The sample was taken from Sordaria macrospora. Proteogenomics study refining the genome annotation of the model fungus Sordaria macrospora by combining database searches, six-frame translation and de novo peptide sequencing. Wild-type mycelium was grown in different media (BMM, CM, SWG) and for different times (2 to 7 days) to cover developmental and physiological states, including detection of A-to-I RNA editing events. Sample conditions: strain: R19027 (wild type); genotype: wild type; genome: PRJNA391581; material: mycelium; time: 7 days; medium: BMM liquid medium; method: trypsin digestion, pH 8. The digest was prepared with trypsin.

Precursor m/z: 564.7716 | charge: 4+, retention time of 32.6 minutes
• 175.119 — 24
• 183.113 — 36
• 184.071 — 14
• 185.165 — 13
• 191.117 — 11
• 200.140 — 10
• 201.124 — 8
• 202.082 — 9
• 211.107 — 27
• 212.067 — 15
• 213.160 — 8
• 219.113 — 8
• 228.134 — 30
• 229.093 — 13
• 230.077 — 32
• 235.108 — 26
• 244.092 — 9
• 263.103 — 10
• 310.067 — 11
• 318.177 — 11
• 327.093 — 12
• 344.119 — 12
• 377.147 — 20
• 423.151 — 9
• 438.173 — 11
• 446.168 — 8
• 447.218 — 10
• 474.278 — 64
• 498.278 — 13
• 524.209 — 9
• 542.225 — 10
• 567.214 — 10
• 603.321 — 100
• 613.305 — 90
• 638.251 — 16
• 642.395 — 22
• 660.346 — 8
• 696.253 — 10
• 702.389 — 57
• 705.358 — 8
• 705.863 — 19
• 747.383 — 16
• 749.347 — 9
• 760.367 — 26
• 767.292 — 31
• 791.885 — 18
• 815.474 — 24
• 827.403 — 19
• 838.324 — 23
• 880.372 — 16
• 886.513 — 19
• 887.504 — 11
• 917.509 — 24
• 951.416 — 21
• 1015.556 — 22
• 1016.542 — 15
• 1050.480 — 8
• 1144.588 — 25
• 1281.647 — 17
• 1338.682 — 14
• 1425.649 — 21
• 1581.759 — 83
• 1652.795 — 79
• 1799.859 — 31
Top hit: none found